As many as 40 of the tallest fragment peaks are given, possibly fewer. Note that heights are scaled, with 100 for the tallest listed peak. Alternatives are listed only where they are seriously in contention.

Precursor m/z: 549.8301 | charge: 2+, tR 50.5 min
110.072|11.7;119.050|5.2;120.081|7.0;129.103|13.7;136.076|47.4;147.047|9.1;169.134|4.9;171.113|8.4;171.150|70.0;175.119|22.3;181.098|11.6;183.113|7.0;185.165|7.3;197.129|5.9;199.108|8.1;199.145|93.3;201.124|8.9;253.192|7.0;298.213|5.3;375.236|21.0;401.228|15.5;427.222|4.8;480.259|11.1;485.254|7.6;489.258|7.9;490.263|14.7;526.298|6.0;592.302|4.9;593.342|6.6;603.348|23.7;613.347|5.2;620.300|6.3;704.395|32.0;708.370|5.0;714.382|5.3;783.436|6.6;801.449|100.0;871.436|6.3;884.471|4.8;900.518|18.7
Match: VVVPTLDTVR [confident]
Modified residues: none | Formula: C49H87N13O15 | Calculated monoisotopic mass: 1097.6445 Da | Error: +1.1 ppm | Share of listed intensity explained: 72% | Bonds covered: 7 of 9 | Precursor neutral mass: 1097.646 Da | Order taken from the database: T8-V9
Peak identities:
  169.134 internal-VP-CO
  171.113 internal-PT-CO
  171.150 a2
  175.119 y1
  181.098 internal-PT-H2O
  183.113 internal-TV-H2O
  197.129 internal-VP
  199.108 internal-PT
  199.145 b2
  201.124 internal-TV
  298.213 b3
  375.236 y3
  401.228 y7 2+
  427.222 internal-PTLD
  490.263 y4
  603.348 y5
  704.395 y6
  783.436 y7-H2O
  801.449 y7
  900.518 y8

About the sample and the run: Sampled organism(s): Homo sapiens. For these spectra the fragmentation method was HCD.